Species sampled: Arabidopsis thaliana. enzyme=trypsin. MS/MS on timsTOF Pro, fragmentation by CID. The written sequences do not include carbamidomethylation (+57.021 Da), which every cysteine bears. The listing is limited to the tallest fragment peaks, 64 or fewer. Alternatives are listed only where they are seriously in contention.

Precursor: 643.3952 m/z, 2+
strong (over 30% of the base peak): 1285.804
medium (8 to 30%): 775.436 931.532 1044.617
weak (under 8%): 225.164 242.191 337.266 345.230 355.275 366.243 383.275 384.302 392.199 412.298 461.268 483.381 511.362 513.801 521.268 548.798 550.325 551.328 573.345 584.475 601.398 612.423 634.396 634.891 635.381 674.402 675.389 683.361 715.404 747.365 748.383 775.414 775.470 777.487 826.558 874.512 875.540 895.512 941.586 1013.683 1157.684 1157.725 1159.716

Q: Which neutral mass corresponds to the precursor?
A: 1284.776 Da = 2 × (m/z − 1.00728).

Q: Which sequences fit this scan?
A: KLLGVTTLDVAR
Confidence: secure, 99%

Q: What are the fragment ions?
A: 225.164 -> b2-NH3; 242.191 -> b2; 337.266 -> b3-H2O; 345.230 -> y3; 355.275 -> b3; 384.302 -> a4; 412.298 -> b4; 511.362 -> b5; 513.801 -> y10-H2O²⁺; 573.345 -> y5; 612.423 -> b6; 634.396 -> parent-H2O²⁺; 634.891 -> parent-NH3²⁺; 674.402 -> y6; 775.436 -> y7; 826.558 -> b8; 874.512 -> y8; 931.532 -> y9; 941.586 -> b9; 1044.617 -> y10; 1157.684 -> y11; 1285.804 -> parent

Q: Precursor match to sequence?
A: The calculated m/z is 643.3955, so the error is -0.5 ppm.

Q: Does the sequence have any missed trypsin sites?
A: Yes; the enzyme missed 1, after K1.